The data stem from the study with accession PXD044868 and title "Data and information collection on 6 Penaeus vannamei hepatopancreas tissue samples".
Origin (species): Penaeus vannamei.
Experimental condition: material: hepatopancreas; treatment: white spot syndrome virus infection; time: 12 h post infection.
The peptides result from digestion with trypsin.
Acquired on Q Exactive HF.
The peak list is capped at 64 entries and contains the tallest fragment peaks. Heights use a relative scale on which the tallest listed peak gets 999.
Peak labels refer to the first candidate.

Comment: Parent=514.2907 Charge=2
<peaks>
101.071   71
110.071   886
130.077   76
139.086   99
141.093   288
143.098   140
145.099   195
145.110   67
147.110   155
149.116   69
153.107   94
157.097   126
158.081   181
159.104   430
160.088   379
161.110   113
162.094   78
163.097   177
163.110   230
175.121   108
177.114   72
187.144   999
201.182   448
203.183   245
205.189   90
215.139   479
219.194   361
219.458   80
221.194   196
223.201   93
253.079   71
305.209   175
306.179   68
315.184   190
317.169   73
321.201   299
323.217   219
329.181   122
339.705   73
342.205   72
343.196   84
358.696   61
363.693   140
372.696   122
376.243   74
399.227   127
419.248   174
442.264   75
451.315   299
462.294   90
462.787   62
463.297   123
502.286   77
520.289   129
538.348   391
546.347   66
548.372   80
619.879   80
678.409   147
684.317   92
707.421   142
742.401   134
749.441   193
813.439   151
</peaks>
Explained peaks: 187.144 a(2), 215.139 b(2), 305.209 whole tag, 343.196 b(4), 451.315 y(1), 538.348 y(2), 678.409 y(4)-CH4SO, 742.401 y(4), 749.441 y(5)-CH4SO, 813.439 y(5)
Leading candidate: TLAGM(ox)SK(itraq8)
Match probability: 99%
Modified residues: oxidation on M5 and an iTRAQ 8-plex tag on K7; Theoretical neutral mass: 1026.5686 Da; Precursor error: -1.7 ppm; Intensity explained: 27%; Backbone bonds with an ion: 5 of 6; Protein: Protein disulfide-isomerase (PDI, C0JBY4); Protein positions: 464-470